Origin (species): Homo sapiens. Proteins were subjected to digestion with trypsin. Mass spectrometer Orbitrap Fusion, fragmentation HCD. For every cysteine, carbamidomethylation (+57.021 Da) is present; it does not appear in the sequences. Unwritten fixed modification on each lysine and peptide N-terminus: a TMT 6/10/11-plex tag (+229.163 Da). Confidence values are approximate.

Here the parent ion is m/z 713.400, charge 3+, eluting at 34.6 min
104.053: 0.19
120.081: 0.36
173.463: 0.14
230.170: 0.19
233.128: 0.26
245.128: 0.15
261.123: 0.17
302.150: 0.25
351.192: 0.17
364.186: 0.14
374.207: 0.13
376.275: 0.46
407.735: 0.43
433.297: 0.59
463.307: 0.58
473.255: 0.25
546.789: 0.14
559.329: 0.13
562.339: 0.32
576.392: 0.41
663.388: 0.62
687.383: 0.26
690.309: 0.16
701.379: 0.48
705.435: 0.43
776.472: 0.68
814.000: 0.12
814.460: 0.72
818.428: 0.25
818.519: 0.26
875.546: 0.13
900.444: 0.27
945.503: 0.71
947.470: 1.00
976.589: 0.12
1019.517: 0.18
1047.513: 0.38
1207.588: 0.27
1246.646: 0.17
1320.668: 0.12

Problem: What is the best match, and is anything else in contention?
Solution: TLDQMEPYLIELSK
Confidence: 0.99
Other contenders: nothing close

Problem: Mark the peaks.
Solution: y1 376.275, y2 463.307, y3 576.392, y4 705.435, y5 818.519, b3 559.329, b4 687.383, b5 818.428, b6 947.470, b8 1207.588, b9 1320.668, internal-PYL 374.207, imm M 104.053, intact tag 230.170